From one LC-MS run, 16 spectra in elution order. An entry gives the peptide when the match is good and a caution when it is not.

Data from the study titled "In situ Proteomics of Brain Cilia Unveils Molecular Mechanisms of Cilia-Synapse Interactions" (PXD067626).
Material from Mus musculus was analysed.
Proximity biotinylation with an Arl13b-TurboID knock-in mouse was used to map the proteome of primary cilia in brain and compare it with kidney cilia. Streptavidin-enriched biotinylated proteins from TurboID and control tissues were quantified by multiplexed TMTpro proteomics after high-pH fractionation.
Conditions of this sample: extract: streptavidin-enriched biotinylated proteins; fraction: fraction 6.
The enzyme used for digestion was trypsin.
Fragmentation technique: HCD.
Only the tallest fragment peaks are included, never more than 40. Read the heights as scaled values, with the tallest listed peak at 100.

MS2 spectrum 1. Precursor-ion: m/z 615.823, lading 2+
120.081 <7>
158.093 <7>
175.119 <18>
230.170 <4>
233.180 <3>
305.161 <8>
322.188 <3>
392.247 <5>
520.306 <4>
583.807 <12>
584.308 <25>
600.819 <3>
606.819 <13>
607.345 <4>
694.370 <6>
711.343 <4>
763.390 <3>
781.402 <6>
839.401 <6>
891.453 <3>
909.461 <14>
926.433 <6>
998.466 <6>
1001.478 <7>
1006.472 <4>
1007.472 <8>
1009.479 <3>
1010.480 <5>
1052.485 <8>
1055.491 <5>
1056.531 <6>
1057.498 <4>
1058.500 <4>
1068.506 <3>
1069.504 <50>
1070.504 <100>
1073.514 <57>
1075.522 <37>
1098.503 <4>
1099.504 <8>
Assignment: [TMTpro]-SQSSSQFR
Confidence: 99%
Mods: a TMTpro tag on the N-terminus
Chemical formula: C45[13C]7H84N14[15N]2O18
Theoretical neutral mass: 1229.6325 Da
Explained intensity: 23%
Bond coverage: 6 of 7
Fragment assignments: immonium F 120.081 | y1-NH3+ 158.093 | y1+ 175.119 | y2-NH3+ 305.161 | y2+ 322.188 | b1+ 392.247 | b2+ 520.306 | precursor-H2O++ 606.819 | b4+ 694.370 | y6+ 711.343 | b5-H2O+ 763.390 | b5+ 781.402 | y7+ 839.401 | b6-H2O+ 891.453 | b6+ 909.461 | b7+ 1056.531

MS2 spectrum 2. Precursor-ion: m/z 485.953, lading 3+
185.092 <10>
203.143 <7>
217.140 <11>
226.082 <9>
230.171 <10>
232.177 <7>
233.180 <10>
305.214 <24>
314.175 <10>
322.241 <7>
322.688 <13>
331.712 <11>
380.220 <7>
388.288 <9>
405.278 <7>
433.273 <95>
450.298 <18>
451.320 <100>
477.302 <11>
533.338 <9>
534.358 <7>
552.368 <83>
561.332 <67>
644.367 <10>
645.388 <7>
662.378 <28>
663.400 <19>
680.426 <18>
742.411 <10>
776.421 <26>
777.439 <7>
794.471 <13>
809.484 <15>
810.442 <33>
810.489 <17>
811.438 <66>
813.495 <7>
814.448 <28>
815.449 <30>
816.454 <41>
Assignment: [TMTpro]-QQTNQTK[TMTpro]
Confidence: 99%
Mods: a TMTpro tag on the N-terminus and a TMTpro tag on K7
Chemical formula: C49[13C]14H108N14[15N]4O20
Theoretical neutral mass: 1454.8338 Da
Explained intensity: 57%
Bond coverage: 6 of 6
Fragment assignments: intact tag 305.214 | y3-H2O++ 331.712 | a1+ 405.278 | b1+ 433.273 | y1+ 451.320 | a2+ 533.338 | y2-H2O+ 534.358 | y2+ 552.368 | b2+ 561.332 | b3-H2O+ 644.367 | b3+ 662.378 | y3-NH3+ 663.400 | y3+ 680.426 | b4+ 776.421 | y4-NH3+ 777.439 | y4+ 794.471

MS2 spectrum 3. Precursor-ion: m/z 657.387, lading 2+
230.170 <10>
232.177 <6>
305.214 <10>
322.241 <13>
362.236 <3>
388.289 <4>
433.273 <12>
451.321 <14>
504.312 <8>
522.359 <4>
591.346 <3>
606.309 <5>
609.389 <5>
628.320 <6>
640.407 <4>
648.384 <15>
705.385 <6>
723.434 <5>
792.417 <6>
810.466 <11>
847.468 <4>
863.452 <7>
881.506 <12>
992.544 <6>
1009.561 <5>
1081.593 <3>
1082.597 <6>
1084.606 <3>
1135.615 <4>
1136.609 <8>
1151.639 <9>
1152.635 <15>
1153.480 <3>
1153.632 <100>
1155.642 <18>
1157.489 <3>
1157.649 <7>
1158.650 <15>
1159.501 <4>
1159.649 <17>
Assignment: [TMTpro]-QASNASK[TMTpro]
Confidence: 80%
Alternatives: [TMTpro]-QASNSAK[TMTpro] [15%]
These differ by one swap of neighbours.
Fragment assignments for the first candidate: intact tag 305.214 | b1+ 433.273 | y1+ 451.321 | b2+ 504.312 | b3+ 591.346 | y3+ 609.389 | precursor-H2O++ 648.384 | b4+ 705.385 | y4+ 723.434 | y5+ 810.466 | b6+ 863.452 | y6+ 881.506

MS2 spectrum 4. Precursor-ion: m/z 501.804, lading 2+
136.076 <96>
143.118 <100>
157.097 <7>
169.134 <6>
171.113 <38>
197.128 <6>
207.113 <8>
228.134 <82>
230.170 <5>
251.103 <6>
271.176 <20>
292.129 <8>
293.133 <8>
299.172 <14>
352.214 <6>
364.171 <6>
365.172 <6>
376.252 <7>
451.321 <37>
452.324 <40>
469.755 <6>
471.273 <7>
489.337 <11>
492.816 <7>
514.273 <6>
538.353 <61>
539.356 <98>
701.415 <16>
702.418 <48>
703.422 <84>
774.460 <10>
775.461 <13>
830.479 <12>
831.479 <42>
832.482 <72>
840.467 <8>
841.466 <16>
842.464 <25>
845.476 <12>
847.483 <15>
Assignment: [TMTpro]-AIPQGGR
Confidence: 80%
Alternatives: another sequence or form [20%]
Fragment assignments: b1+ 376.252 | b2+ 489.337 | y5+ 514.273

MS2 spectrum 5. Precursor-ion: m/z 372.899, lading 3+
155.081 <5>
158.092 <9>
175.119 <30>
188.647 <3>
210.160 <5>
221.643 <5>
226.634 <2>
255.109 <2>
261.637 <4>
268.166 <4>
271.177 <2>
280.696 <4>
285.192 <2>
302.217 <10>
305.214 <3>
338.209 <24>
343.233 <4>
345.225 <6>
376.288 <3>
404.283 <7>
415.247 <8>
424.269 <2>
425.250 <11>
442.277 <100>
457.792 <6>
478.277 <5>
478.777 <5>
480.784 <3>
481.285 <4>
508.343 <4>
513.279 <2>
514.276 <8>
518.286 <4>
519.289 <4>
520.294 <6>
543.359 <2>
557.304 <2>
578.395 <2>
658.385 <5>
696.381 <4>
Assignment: [TMTpro]-VRDPGLR
Confidence: 99%
Mods: a TMTpro tag on the N-terminus
Chemical formula: C42[13C]7H86N14[15N]2O13
Theoretical neutral mass: 1115.6736 Da
Explained intensity: 73%
Bond coverage: 6 of 6
Fragment assignments: internal-PG 155.081 | y1-NH3+ 158.092 | y1+ 175.119 | y4++ 221.643 | internal-PGL 268.166 | y2-NH3+ 271.177 | b2++ 280.696 | intact tag 305.214 | b3++ 338.209 | y3+ 345.225 | a1+ 376.288 | b1+ 404.283 | b5++ 415.247 | y4-H2O+ 424.269 | y4-NH3+ 425.250 | y4+ 442.277 | b2-NH3+ 543.359 | y5+ 557.304 | b3-NH3+ 658.385 | y6-NH3+ 696.381

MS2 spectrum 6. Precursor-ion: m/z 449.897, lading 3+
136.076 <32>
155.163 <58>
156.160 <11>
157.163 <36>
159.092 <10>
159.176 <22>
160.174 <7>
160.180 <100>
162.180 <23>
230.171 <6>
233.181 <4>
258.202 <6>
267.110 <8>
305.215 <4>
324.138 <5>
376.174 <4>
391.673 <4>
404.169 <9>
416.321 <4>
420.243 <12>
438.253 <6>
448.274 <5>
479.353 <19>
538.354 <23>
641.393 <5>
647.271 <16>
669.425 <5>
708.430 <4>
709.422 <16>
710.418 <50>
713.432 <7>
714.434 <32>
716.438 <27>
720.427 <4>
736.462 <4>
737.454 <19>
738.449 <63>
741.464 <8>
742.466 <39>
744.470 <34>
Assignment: [Acetyl]-SHHWGYSK[TMTpro]
Confidence: 90%
Mods: acetylation on the N-terminus and a TMTpro tag on K8
Chemical formula: C56[13C]7H87N15[15N]2O16
Theoretical neutral mass: 1346.6692 Da
Explained intensity: 15%
Bond coverage: 4 of 7
Fragment assignments: immonium Y 136.076 | immonium W 159.092 | b2+ 267.110 | intact tag 305.215 | b5++ 324.138 | a3+ 376.174 | b3+ 404.169 | y2+ 538.354 | b5+ 647.271

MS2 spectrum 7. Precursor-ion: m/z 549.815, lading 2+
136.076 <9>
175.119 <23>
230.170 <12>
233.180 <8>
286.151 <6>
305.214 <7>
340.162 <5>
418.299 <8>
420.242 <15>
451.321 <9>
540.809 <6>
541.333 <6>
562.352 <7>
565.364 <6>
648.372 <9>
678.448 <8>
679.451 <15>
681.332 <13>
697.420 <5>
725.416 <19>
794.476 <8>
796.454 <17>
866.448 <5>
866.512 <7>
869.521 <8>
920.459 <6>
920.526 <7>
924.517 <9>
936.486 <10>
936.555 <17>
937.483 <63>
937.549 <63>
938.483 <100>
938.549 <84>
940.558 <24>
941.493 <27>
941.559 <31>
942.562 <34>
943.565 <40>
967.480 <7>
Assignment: [TMTpro]-LSGYAQR
Confidence: 99%
Mods: a TMTpro tag on the N-terminus
Chemical formula: C42[13C]7H80N12[15N]2O14
Theoretical neutral mass: 1097.6154 Da
Explained intensity: 17%
Bond coverage: 5 of 6
Fragment assignments: immonium Y 136.076 | y1+ 175.119 | y2-NH3+ 286.151 | intact tag 305.214 | b1+ 418.299 | precursor-H2O++ 540.809 | b3+ 562.352 | y6+ 681.332 | a4+ 697.420 | b4+ 725.416 | b5+ 796.454 | b6+ 924.517

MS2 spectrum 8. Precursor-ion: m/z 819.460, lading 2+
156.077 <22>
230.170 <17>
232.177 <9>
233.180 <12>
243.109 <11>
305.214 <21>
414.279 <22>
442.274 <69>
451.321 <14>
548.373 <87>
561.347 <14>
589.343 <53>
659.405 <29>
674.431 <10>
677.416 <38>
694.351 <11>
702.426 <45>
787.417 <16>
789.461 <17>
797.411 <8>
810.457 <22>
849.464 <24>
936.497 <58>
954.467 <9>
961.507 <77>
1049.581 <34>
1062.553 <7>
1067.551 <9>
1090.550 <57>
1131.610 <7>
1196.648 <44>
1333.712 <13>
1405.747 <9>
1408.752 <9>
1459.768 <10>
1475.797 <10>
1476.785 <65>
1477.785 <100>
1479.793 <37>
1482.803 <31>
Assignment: [TMTpro]-HFISGDEPK[TMTpro]
Confidence: 99%
Mods: a TMTpro tag on the N-terminus and a TMTpro tag on K9
Chemical formula: C62[13C]14H118N14[15N]4O21
Theoretical neutral mass: 1636.9070 Da
Explained intensity: 64%
Bond coverage: 7 of 8
Fragment assignments: intact tag 305.214 | a1+ 414.279 | b1+ 442.274 | y1+ 451.321 | y2+ 548.373 | a2+ 561.347 | b2+ 589.343 | y3-H2O+ 659.405 | a3+ 674.431 | y3+ 677.416 | b3+ 702.426 | b4+ 789.461 | precursor-H2O++ 810.457 | y5+ 849.464 | y6+ 936.497 | b6+ 961.507 | y7+ 1049.581 | a7+ 1062.553 | b7+ 1090.550 | y8+ 1196.648

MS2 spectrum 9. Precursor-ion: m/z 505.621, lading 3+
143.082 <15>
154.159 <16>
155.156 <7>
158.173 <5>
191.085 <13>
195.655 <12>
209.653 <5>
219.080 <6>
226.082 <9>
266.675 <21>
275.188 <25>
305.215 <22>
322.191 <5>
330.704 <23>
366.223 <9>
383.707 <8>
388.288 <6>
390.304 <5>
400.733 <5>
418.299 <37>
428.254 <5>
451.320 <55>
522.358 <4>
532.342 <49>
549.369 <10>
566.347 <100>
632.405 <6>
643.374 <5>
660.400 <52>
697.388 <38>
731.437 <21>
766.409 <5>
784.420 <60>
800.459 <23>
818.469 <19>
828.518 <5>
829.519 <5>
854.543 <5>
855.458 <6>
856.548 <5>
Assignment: [TMTpro]-LNQASMDK[TMTpro]
Confidence: 99%
Mods: a TMTpro tag on the N-terminus and a TMTpro tag on K8
Chemical formula: C52[13C]14H113N13[15N]4O20S
Theoretical neutral mass: 1513.8420 Da
Explained intensity: 72%
Bond coverage: 7 of 7
Fragment assignments: internal-SM-CO 191.085 | internal-SM 219.080 | intact tag 305.215 | y4-H2O++ 383.707 | a1+ 390.304 | b1+ 418.299 | y1+ 451.320 | b2+ 532.342 | y2+ 566.347 | a3+ 632.405 | b3-NH3+ 643.374 | b3+ 660.400 | y3+ 697.388 | b4+ 731.437 | y4-H2O+ 766.409 | y4+ 784.420 | b5-H2O+ 800.459 | b5+ 818.469 | y5+ 855.458

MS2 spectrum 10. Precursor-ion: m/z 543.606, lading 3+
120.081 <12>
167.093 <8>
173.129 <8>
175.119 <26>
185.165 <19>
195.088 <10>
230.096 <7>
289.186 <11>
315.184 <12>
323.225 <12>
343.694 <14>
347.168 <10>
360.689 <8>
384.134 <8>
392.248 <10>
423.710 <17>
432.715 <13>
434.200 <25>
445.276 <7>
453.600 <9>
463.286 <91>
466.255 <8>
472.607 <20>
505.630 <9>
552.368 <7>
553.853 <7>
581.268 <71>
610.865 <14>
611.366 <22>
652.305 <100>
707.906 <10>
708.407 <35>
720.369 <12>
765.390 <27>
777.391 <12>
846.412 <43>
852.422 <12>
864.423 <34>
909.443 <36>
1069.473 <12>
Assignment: [TMTpro]-SAPC[Carbamidomethyl]GSLAFSGDR
Confidence: 99%
Mods: a TMTpro tag on the N-terminus and carbamidomethylation on C4
Chemical formula: C62[13C]7H110N18[15N]2O23S
Theoretical neutral mass: 1627.7949 Da
Explained intensity: 65%
Bond coverage: 11 of 12
Fragment assignments: immonium F 120.081 | y1+ 175.119 | y3+ 347.168 | b1+ 392.248 | y4+ 434.200 | b2-H2O+ 445.276 | b2+ 463.286 | y5+ 581.268 | y6+ 652.305 | b4+ 720.369 | y7+ 765.390 | b5+ 777.391 | b6-H2O+ 846.412 | y8+ 852.422 | b6+ 864.423 | y9+ 909.443 | y10+ 1069.473

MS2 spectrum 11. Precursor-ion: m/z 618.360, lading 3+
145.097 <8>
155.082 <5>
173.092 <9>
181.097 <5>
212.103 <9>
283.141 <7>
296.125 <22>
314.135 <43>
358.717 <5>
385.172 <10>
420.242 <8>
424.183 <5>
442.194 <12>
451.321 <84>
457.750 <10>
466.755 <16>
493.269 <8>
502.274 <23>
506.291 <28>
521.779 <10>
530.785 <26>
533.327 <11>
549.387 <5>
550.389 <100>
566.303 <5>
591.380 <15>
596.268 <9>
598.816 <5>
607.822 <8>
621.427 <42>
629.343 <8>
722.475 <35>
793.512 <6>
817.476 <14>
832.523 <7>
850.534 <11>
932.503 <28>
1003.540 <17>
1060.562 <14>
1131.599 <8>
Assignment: [TMTpro]-SNLPTDAGATAVK[TMTpro]
Confidence: 99%
Mods: a TMTpro tag on the N-terminus and a TMTpro tag on K13
Chemical formula: C68[13C]14H139N17[15N]4O26
Theoretical neutral mass: 1852.0551 Da
Explained intensity: 74%
Bond coverage: 9 of 12
Fragment assignments: internal-AT-CO 145.097 | internal-AT-H2O 155.082 | internal-AT 173.092 | internal-PTD-H2O 296.125 | internal-PTD 314.135 | internal-PTDA 385.172 | internal-PTDAG 442.194 | y1+ 451.321 | b2+ 506.291 | y2+ 550.389 | a3+ 591.380 | y3+ 621.427 | y4+ 722.475 | y5+ 793.512 | b5+ 817.476 | y6-H2O+ 832.523 | y6+ 850.534 | b6+ 932.503 | b7+ 1003.540 | b8+ 1060.562 | b9+ 1131.599

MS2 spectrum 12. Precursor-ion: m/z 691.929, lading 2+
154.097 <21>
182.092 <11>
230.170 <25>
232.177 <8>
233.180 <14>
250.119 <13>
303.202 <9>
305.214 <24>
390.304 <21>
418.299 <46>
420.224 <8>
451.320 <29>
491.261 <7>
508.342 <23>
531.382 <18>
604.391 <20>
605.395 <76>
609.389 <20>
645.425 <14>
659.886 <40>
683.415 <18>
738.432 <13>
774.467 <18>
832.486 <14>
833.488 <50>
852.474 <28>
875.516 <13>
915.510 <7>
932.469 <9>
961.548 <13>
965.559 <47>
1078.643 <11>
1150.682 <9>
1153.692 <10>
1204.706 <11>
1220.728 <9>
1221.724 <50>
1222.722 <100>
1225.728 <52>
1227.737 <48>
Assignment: [TMTpro]-ILNETGK[TMTpro]
Confidence: 99%
Mods: a TMTpro tag on the N-terminus and a TMTpro tag on K7
Chemical formula: C49[13C]14H109N11[15N]4O18
Theoretical neutral mass: 1381.8426 Da
Explained intensity: 35%
Bond coverage: 6 of 6
Fragment assignments: intact tag 305.214 | a1+ 390.304 | b1+ 418.299 | y1+ 451.320 | y2+ 508.342 | b2+ 531.382 | y3+ 609.389 | b3+ 645.425 | precursor-NH3++ 683.415 | y4+ 738.432 | b4+ 774.467 | y5+ 852.474 | b5+ 875.516 | b6-NH3+ 915.510 | y6+ 965.559

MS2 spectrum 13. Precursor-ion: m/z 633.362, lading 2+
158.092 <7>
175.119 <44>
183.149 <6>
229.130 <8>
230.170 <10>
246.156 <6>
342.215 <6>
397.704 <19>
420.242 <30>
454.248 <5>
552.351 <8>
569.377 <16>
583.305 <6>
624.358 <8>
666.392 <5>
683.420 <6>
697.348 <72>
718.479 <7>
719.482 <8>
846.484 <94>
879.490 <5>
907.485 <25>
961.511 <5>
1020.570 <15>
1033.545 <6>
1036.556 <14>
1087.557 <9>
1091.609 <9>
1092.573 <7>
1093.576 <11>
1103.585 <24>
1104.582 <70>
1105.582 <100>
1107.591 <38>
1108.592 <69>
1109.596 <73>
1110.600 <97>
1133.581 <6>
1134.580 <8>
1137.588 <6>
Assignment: [TMTpro]-DYNPLLAR
Confidence: 99%
Mods: a TMTpro tag on the N-terminus
Chemical formula: C51[13C]7H93N13[15N]2O16
Theoretical neutral mass: 1264.7100 Da
Explained intensity: 38%
Bond coverage: 6 of 7
Fragment assignments: y1-NH3+ 158.092 | y1+ 175.119 | y2-NH3+ 229.130 | y2+ 246.156 | y6++ 342.215 | b1+ 420.242 | y5-NH3+ 552.351 | y5+ 569.377 | b2+ 583.305 | precursor-H2O++ 624.358 | y6-NH3+ 666.392 | y6+ 683.420 | b3+ 697.348 | y7+ 846.484 | a5+ 879.490 | b5+ 907.485 | b6+ 1020.570 | b7+ 1091.609

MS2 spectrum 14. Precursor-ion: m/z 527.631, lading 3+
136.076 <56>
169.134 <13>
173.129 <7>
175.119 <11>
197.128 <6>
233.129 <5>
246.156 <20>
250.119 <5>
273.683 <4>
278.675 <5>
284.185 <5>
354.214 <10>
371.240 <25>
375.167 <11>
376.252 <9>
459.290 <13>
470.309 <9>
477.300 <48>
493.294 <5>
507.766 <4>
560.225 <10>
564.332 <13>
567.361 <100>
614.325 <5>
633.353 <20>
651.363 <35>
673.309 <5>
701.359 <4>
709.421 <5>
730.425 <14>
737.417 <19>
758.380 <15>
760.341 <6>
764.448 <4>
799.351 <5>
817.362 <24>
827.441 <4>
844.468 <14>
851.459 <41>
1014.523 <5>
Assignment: [TMTpro]-ATPYNYPVPVR
Confidence: 99%
Mods: a TMTpro tag on the N-terminus
Chemical formula: C68[13C]7H114N16[15N]2O19
Theoretical neutral mass: 1579.8683 Da
Explained intensity: 68%
Bond coverage: 8 of 10
Fragment assignments: immonium Y 136.076 | internal-PV-CO 169.134 | y1+ 175.119 | internal-PV 197.128 | y5++ 284.185 | y3-NH3+ 354.214 | y3+ 371.240 | internal-PYN 375.167 | b1+ 376.252 | b2-H2O+ 459.290 | y4+ 470.309 | b2+ 477.300 | y5+ 567.361 | a4+ 709.421 | y6+ 730.425 | b4+ 737.417 | y7-NH3+ 827.441 | y7+ 844.468 | b5+ 851.459 | b6+ 1014.523

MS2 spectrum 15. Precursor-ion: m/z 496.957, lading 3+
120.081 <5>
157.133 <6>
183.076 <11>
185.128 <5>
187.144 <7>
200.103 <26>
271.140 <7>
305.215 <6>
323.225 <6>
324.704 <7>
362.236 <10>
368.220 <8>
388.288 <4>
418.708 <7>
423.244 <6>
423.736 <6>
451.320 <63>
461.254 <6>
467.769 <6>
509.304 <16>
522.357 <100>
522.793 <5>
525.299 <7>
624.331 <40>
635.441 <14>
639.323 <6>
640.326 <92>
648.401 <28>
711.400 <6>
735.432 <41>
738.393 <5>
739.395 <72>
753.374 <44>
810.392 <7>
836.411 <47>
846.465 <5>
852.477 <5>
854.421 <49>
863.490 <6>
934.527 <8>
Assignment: [TMTpro]-GFDETLAK[TMTpro]
Confidence: 99%
Mods: a TMTpro tag on the N-terminus and a TMTpro tag on K8
Chemical formula: C55[13C]14H111N11[15N]4O20
Theoretical neutral mass: 1487.8481 Da
Explained intensity: 50%
Bond coverage: 7 of 7
Fragment assignments: immonium F 120.081 | internal-LA-CO 157.133 | internal-LA 185.128 | intact tag 305.215 | b1+ 362.236 | y1+ 451.320 | b2+ 509.304 | y2+ 522.357 | b3+ 624.331 | y3+ 635.441 | b4+ 753.374 | b5-H2O+ 836.411 | b5+ 854.421

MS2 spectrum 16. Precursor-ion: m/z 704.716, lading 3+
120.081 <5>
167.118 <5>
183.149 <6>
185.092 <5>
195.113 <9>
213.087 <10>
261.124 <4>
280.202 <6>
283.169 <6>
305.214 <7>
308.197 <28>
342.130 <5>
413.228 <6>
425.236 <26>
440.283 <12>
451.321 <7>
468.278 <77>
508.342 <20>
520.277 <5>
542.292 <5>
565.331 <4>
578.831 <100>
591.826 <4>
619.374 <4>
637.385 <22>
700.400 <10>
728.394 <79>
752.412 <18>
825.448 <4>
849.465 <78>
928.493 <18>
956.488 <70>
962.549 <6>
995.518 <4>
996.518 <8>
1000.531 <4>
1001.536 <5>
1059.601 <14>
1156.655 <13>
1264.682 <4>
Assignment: [TMTpro]-YPYPMPPLPDEGK[TMTpro]
Confidence: 99%
Mods: a TMTpro tag on the N-terminus and a TMTpro tag on K13
Chemical formula: C87[13C]14H152N16[15N]4O26S
Theoretical neutral mass: 2111.1258 Da
Explained intensity: 91%
Bond coverage: 12 of 12
Fragment assignments: internal-PP-CO 167.118 | internal-PD-CO 185.092 | internal-PP 195.113 | internal-PD 213.087 | internal-PY 261.124 | intact tag 305.214 | internal-PPL 308.197 | internal-PDE 342.130 | y5++ 425.236 | a1+ 440.283 | y1+ 451.321 | b1+ 468.278 | y2+ 508.342 | internal-PPLPD 520.277 | b2+ 565.331 | y8++ 578.831 | y3-H2O+ 619.374 | y3+ 637.385 | a3+ 700.400 | b3+ 728.394 | y4+ 752.412 | b4+ 825.448 | y5+ 849.465 | a5+ 928.493 | b5+ 956.488 | y6+ 962.549 | y7+ 1059.601 | y8+ 1156.655